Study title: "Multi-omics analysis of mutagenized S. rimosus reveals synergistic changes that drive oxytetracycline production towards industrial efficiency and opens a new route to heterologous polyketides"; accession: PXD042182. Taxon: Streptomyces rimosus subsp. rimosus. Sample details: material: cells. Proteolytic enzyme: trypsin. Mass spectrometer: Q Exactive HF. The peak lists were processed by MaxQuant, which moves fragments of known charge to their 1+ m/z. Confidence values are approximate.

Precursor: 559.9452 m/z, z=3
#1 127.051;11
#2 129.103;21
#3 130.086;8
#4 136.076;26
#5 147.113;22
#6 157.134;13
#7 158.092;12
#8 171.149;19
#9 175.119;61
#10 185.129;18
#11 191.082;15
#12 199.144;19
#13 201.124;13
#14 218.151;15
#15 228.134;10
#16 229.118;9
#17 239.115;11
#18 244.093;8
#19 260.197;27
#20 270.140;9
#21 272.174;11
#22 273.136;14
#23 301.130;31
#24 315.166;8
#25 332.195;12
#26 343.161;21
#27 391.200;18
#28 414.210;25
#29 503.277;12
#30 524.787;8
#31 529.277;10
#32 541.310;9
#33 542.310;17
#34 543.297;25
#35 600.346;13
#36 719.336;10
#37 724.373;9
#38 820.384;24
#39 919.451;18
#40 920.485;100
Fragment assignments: 175.119 y1 +R | 724.373 y5 | 920.485 y7 +PV | 529.277 y8++ +H | 244.093 b3 +GDA | 158.092 y1-NH3 | 136.076 imm(Y)
Possible peptides:
1) GDAYLTHPVFHQHR (90%)
Monoisotopic mass: 1676.8172 Da; Intensity explained: 30%; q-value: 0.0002; Protein match: Glycine dehydrogenase (decarboxylating) (gcvP, A0ABY3ZBT4); Location: 471-484; Neutral mass: 1676.814 Da